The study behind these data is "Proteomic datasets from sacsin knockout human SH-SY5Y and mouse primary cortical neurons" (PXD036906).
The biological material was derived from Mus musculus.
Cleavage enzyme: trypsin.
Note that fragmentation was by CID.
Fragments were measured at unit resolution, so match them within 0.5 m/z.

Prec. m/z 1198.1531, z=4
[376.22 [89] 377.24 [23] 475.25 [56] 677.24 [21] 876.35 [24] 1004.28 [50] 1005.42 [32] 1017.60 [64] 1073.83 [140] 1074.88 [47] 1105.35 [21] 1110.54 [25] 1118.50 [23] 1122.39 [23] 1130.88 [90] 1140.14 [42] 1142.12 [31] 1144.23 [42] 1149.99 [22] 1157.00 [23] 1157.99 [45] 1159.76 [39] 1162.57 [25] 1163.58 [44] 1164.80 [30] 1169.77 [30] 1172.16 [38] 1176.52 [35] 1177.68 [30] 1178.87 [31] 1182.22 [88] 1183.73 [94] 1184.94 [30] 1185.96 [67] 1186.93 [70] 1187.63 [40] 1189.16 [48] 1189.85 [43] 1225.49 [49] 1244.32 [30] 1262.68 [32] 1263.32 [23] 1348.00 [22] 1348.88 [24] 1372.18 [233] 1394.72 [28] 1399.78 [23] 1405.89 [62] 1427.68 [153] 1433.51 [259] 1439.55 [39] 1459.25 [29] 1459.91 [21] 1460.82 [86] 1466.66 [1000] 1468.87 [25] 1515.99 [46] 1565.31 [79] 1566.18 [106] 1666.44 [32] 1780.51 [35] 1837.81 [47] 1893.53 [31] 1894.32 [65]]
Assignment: (+229.16)-TGVAC(+57.02)SVSQ(+0.98)AQK(+229.16)DELILEGNDIELVSNSAALIQQATTVK(+229.16)
Probability: 0.30
Competing matches: (+229.16)-TGVAC(+57.02)SVSQAQ(+0.98)K(+229.16)DELILEGNDIELVSNSAALIQQATTVK(+229.16) 0.30; (+229.16)-TGVAC(+57.02)SVSQAQK(+229.16)DELILEGN(+0.98)DIELVSNSAALIQQATTVK(+229.16) 0.20
Neutral mass: 4788.583 Da
What each peak is (best match):
| m/z | ion |
|---|---|
| 376.22 | y1 |
| 377.24 | y1 M+1 |
| 475.25 | y2 |
| 677.24 | y4 |
| 1017.60 | b15^2 |
| 1073.83 | b16^2 |
| 1130.88 | b17^2 |
| 1394.72 | b22^2 |
| 1459.25 | b23^2 |
| 1459.91 | y12 |
| 1515.99 | b24^2 |
| 1565.31 | b25^2 |
| 1780.51 | b30^2 |
| 1893.53 | b32^2 |